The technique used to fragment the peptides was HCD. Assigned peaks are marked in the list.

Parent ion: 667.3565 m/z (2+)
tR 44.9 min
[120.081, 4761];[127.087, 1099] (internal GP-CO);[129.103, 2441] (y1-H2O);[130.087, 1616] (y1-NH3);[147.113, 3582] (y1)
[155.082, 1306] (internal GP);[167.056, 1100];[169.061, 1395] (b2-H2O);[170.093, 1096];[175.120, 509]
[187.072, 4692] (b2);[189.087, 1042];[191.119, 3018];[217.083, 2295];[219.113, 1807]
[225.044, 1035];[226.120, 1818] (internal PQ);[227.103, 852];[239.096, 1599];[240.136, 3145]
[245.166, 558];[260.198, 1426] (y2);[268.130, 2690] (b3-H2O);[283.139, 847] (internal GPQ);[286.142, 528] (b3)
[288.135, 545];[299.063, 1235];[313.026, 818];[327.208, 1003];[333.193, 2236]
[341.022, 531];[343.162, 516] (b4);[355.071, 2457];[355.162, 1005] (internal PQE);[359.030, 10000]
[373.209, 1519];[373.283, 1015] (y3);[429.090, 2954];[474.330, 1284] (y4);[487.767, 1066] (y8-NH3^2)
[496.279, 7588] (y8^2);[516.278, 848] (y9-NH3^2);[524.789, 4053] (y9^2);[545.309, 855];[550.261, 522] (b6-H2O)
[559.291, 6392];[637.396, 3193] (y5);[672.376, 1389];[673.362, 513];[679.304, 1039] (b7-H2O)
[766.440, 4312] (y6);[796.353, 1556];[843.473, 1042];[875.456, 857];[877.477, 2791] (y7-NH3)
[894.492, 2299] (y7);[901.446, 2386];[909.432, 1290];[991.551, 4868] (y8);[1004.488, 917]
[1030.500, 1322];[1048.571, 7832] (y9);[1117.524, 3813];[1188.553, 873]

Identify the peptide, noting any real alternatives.
1) EGVGPQEYTLLK (99%)

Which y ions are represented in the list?
y1, y2, y3, y4, y5, y6, y7, y8 and y9.

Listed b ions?
b2, b3 and b4.

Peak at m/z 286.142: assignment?
m/z 286.142 is b3: the first 3 residues (EGV), charge 1+.

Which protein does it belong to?
Leucine--tRNA ligase, cytoplasmic (LARS1, Q9P2J5), residues 257 to 268.